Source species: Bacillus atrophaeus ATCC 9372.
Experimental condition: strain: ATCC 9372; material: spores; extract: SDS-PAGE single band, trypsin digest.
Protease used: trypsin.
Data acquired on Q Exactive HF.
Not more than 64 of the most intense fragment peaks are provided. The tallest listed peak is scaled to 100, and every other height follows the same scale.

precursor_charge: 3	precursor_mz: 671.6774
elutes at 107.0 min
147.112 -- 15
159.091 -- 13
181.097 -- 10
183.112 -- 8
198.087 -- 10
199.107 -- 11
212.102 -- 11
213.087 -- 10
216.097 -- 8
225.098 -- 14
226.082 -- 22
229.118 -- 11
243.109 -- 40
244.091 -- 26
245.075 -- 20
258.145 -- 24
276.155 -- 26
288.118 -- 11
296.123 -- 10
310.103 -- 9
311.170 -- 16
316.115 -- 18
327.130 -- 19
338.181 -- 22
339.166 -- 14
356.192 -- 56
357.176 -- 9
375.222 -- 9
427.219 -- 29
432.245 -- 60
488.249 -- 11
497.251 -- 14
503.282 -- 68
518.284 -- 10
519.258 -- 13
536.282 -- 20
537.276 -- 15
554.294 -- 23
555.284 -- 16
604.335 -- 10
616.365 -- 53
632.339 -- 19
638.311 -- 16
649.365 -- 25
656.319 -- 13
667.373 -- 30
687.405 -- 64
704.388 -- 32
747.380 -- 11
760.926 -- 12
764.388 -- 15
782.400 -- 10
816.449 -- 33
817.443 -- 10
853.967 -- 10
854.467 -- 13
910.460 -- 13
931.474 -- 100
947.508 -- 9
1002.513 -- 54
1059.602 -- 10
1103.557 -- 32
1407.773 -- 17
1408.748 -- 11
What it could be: {"QNLPTIDQTADEALAGVEK": "99%"}
Calculated mass: 2012.0062 Da; Mass error: +2.1 ppm; Matched intensity: 72%; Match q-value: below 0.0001; Protein: Transketolase (BATR1942_06975, A0ABM5LWU4); Measured neutral mass: 2012.010 Da
Explained peaks: {"y1": 147.112, "int. PT-18": 181.097, "int. PT": 199.107, "int. DQ-28": 216.097, "b2-18": 225.098, "b2-17": 226.082, "int. ID": 229.118, "b2": 243.109, "int. DQ": 244.091, "int. DE": 245.075, "y2-18": 258.145, "y2": 276.155, "int. TAD": 288.118, "int. ADE": 316.115, "b3-18": 338.181, "b3-17": 339.166, "b3": 356.192, "int. IDQ": 357.176, "y3": 375.222, "int. PTID": 427.219, "y4": 432.245, "y5": 503.282, "b5-18": 536.282, "b5": 554.294, "y6": 616.365, "b6-18": 649.365, "b6": 667.373, "y7": 687.405, "b7-18": 764.388, "b7": 782.400, "y8": 816.449, "b8": 910.460, "y9": 931.474, "y10": 1002.513, "y11": 1103.557}